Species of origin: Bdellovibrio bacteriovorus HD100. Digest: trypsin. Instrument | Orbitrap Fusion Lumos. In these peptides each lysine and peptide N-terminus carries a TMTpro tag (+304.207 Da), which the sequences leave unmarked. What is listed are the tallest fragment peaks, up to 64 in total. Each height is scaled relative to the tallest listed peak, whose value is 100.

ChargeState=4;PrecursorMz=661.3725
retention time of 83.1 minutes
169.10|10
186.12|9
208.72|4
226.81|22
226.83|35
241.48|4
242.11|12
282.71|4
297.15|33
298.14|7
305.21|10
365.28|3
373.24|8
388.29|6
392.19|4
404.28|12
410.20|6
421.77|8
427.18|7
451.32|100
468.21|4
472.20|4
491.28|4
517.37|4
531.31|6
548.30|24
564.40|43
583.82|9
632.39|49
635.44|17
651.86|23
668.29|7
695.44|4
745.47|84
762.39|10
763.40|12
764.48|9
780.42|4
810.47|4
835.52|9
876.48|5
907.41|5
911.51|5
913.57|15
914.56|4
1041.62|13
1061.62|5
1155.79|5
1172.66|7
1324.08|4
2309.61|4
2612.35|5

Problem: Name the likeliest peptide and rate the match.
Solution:
#1 VIDLPAQMPAPGSPEAEALK | 99%

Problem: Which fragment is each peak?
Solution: 169.10 is int. PA | 242.11 is int. PGS | 282.71 is y2^2 | 297.15 is int. PAQ | 298.14 is int. PEA | 305.21 is intact tag | 404.28 is b1 | 410.20 is int. PAPGS | 427.18 is int. PEAE | 451.32 is y1 | 468.21 is int. PGSPE | 517.37 is b2 | 531.31 is y7^2 | 564.40 is y2 | 632.39 is b3 | 635.44 is y3 | 651.86 is y10^2 | 745.47 is b4 | 764.48 is y4 | 835.52 is y5 | 913.57 is b6 | 1041.62 is b7 | 1061.62 is y7 | 1172.66 is b8

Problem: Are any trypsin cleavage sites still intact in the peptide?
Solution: It has none.

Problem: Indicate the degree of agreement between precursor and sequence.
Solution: The mass error is -1.4 ppm, as the calculated m/z is 661.3734.